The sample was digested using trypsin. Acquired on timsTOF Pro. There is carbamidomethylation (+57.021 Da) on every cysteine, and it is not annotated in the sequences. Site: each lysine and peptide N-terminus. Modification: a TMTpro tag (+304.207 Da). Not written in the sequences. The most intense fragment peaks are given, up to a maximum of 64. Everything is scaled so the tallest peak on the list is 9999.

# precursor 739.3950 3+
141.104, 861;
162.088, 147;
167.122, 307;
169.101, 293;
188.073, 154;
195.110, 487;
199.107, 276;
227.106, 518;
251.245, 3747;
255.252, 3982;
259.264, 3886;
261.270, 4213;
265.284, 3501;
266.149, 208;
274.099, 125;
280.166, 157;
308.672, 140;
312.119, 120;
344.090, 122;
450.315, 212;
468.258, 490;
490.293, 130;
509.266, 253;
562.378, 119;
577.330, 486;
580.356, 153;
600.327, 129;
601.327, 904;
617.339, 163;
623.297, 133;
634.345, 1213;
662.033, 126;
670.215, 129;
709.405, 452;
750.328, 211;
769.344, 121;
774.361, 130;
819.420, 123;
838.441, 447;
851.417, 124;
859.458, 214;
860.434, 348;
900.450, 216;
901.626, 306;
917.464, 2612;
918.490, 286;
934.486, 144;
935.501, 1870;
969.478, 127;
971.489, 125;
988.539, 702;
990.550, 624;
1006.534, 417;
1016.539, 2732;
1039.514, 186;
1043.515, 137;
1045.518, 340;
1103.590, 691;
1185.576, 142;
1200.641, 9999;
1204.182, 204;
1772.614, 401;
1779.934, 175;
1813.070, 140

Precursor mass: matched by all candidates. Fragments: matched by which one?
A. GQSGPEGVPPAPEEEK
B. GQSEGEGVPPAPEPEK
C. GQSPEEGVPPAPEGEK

Candidate A: GQSGPEGVPPAPEEEK. b and y ion matches: 14 for A, 3 for B and 3 for C.

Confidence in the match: almost certain, 99%
Ions assigned: {"580.36": "y2", "709.41": "y3", "838.44": "y4", "935.50": "y5", "468.26": "y5++", "1006.53": "y6", "1103.59": "y7", "1200.64": "y8", "490.29": "b2", "577.33": "b3", "634.35": "b4", "860.43": "b6", "917.46": "b7", "1016.54": "b8", "988.54": "y6-H2O", "900.45": "b7-NH3", "266.15": "internal PPA"}